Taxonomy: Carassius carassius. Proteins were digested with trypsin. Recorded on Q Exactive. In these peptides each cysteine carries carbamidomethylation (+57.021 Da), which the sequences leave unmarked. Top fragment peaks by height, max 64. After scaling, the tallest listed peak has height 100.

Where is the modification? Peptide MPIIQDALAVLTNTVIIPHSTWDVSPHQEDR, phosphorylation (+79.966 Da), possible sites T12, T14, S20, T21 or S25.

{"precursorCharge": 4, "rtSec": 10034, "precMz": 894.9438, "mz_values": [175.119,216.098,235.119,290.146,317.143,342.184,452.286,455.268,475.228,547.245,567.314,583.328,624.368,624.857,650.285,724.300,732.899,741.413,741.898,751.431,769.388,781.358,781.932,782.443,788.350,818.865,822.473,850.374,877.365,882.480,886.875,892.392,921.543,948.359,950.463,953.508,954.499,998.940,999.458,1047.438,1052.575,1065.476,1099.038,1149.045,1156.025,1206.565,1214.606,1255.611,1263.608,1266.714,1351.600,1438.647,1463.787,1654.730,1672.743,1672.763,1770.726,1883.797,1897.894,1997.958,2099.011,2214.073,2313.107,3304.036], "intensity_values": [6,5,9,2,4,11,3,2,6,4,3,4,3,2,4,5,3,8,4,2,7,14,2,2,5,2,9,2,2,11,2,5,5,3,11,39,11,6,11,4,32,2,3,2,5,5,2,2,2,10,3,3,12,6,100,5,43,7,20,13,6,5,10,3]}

Site assignment: S25 (MPIIQDALAVLTNTVIIPHSTWDVS(+79.97)PHQEDR). For y7 at 948.359 and y8 at 1047.438, S25 gives a match and placement on T21 gives none. The signal assigned to y7 at 948.359 and y8 at 1047.438 is compatible with S25 and not with S20. y16(2+) at 998.940, y14 at 1770.726 and y15 at 1883.797 can be matched with the modification on S25, but not with it on T14.

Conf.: secure
Labelled peaks: [(175.119, "y1"), (216.098, "int. TN"), (235.119, "int. PH"), (290.146, "y2"), (317.143, "int. TNT"), (342.184, "b3"), (452.286, "int. PIIQ"), (455.268, "b4"), (475.228, "y8-H3PO4(2+)"), (547.245, "y4"), (567.314, "int. PIIQD"), (583.328, "b5"), (724.300, "int. PHSTWD"), (769.388, "b7"), (781.358, "y6"), (788.350, "y13-H3PO4(2+)"), (850.374, "y7-H3PO4"), (877.365, "y14-NH3(2+)"), (882.480, "b8"), (948.359, "y7"), (953.508, "b9"), (998.940, "y16(2+)"), (1047.438, "y8"), (1052.575, "b10"), (1156.025, "y19(2+)"), (1206.565, "y20(2+)"), (1266.714, "b12"), (1351.600, "y11-H3PO4"), (1438.647, "y12-H3PO4"), (1463.787, "b14-H2O"), (1672.743, "y14-H3PO4"), (1770.726, "y14"), (1883.797, "y15"), (1997.958, "y17-H3PO4"), (2099.011, "y18-H3PO4")]